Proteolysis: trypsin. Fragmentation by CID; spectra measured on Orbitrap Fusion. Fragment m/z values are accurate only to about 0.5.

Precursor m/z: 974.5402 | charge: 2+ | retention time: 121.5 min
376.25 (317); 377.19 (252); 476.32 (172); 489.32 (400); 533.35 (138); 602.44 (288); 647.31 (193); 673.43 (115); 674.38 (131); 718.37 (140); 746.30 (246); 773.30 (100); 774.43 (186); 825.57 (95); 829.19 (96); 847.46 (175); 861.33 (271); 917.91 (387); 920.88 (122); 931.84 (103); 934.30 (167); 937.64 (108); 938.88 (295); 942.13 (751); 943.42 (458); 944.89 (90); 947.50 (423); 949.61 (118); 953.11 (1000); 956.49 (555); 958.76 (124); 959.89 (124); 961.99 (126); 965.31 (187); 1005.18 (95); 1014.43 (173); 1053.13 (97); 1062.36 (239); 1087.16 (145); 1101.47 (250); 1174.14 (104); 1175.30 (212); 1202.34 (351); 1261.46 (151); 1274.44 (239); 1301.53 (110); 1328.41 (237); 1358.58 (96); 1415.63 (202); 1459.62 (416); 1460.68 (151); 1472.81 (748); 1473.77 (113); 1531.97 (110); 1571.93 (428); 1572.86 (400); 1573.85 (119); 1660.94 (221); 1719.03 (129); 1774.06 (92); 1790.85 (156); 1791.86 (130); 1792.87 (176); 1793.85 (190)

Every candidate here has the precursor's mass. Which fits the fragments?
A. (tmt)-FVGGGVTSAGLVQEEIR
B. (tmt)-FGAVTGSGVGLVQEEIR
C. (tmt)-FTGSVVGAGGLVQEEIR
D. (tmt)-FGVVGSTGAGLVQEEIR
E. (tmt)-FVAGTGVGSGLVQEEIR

(tmt)-FVGGGVTSAGLVQEEIR (A).

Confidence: confident
Interpreted peaks: {"674.38": "y5", "773.30": "y6", "943.42": "y8", "1014.43": "y9", "1101.47": "y10", "1202.34": "y11", "1301.53": "y12", "1358.58": "y13", "1415.63": "y14", "1472.81": "y15", "1571.93": "y16", "476.32": "b2", "533.35": "b3", "647.31": "b5", "746.30": "b6", "847.46": "b7", "934.30": "b8", "1062.36": "b10", "1274.44": "b12", "1531.97": "b14", "1660.94": "b15", "1774.06": "b16", "829.19": "b7-18", "718.37": "a6", "965.31": "precursor-18(2+)", "1473.77": "y15 13C", "1572.86": "y16 13C"}